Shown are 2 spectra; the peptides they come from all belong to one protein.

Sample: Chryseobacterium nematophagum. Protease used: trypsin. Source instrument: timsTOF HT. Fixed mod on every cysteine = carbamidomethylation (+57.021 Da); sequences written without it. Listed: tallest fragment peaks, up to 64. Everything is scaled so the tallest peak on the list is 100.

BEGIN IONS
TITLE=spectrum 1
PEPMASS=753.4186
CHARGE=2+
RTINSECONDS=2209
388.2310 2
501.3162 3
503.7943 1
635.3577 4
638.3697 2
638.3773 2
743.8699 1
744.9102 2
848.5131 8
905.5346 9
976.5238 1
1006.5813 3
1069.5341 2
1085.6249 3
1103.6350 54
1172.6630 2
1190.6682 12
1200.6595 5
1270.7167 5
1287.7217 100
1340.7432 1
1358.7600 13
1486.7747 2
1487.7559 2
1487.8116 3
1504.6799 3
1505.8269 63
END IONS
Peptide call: FAPSPTGPLHLGGVR
Conf.: secure
Peak labels: [(388.2310, "y4"), (501.3162, "y5"), (503.7943, "y10 2+"), (635.3577, "y13-H2O 2+"), (638.3697, "y6"), (744.9102, "precursor-NH3 2+"), (848.5131, "y8"), (905.5346, "y9"), (1006.5813, "y10"), (1085.6249, "y11-H2O"), (1103.6350, "y11"), (1172.6630, "y12-H2O"), (1190.6682, "y12"), (1287.7217, "y13"), (1340.7432, "y14-H2O"), (1358.7600, "y14"), (1505.8269, "precursor")]

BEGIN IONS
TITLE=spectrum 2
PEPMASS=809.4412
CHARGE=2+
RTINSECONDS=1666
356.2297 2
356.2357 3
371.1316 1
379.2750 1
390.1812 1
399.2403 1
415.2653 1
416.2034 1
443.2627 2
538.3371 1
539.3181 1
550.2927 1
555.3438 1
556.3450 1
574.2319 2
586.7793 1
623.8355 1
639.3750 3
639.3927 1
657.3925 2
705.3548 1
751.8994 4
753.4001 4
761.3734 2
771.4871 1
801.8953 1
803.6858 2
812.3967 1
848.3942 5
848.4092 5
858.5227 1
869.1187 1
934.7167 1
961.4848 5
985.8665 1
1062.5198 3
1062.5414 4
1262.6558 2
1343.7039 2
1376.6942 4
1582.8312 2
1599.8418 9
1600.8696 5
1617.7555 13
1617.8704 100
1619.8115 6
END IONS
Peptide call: LKNSLTLSEEEVQK
Conf.: secure
Peak labels: [(356.2297, "b3"), (415.2653, "a4"), (443.2627, "b4"), (538.3371, "b5-H2O"), (539.3181, "b5-NH3"), (556.3450, "b5"), (639.3750, "b6-H2O"), (657.3925, "b6"), (761.3734, "y6"), (848.3942, "y7"), (961.4848, "y8"), (1062.5414, "y9"), (1262.6558, "y11"), (1343.7039, "b12"), (1376.6942, "y12"), (1617.8704, "precursor")]

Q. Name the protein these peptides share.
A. Glutamate--tRNA ligase (gltX, A0A3M7TM37).

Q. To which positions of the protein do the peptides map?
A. FAPSPTGPLHLGGVR (8-22), LKNSLTLSEEEVQK (138-151).

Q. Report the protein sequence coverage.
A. Covered: 29 of 578 residues = 5%.